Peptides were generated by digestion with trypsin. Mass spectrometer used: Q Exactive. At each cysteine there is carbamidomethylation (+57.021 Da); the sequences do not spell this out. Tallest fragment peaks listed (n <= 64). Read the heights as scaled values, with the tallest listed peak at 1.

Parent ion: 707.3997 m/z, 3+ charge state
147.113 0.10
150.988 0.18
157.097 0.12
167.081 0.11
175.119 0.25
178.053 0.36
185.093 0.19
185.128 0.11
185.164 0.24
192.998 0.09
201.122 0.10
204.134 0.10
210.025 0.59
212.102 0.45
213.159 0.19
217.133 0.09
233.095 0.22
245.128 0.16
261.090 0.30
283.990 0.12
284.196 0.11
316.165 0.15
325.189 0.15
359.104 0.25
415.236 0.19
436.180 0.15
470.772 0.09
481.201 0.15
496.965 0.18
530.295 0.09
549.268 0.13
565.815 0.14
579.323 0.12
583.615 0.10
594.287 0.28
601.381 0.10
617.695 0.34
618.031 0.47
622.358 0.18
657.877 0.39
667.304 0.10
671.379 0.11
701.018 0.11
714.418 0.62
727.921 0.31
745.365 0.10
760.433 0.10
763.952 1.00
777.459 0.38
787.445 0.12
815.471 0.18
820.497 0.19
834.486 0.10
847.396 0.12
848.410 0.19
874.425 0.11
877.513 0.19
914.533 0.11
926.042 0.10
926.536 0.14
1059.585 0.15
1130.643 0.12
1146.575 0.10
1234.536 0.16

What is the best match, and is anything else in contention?
(-17.03)-QASPNIVIALAGNKADLASKR [99%]

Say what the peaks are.
175.119 = y1 +R, 760.433 = y7, 1059.585 = y10 +GNK, 530.295 = y10^2, 1130.643 = y11 +A, 565.815 = y11^2, 622.358 = y12^2 +L, 657.877 = y13^2 +A, 714.418 = y14^2 +I, 763.952 = y15^2 +V, 820.497 = y16^2 +I, 877.513 = y17^2 +N, 926.042 = y18^2 +P, 617.695 = y18^3, 481.201 = b5, 594.287 = b6 +I, 671.379 = y6-18, 284.196 = int. VIA, 325.189 = int. PNI, 618.031 = y18^3 M+1, 926.536 = y18^2 M+1